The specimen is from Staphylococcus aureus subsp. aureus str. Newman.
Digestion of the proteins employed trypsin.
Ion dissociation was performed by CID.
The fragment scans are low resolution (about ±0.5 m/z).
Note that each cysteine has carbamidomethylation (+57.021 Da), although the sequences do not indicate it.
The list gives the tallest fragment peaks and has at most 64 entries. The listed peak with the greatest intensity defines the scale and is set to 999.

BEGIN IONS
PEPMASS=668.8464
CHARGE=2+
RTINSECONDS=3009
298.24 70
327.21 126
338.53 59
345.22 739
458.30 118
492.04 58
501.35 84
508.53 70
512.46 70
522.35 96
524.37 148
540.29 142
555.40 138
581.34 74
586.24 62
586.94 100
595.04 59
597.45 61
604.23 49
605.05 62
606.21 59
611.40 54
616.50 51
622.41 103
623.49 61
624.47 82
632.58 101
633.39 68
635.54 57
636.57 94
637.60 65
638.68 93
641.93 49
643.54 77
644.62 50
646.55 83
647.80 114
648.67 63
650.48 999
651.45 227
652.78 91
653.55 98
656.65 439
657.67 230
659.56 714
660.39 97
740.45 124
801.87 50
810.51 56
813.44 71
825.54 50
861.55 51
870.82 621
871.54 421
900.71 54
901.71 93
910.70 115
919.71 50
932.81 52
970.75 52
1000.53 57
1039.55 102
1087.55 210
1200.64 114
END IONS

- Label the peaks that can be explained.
  298.24: y2
327.21: y5++
524.37: y4
597.45: b5
635.54: y5-H2O
653.55: y5
659.56: parent-H2O++
740.45: y6
813.44: b7
871.54: y7
1000.53: y8
1039.55: b9
1087.55: y9
1200.64: y10

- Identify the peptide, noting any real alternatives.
  K(+8)LSEMSEPELR(+10)
P(correct): 0.99

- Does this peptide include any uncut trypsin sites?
  None were missed.

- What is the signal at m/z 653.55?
  The signal at m/z 653.55 is annotated y5: the last 5 residues (EPELR), charge 1+.

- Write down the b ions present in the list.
  b5, b7 and b9.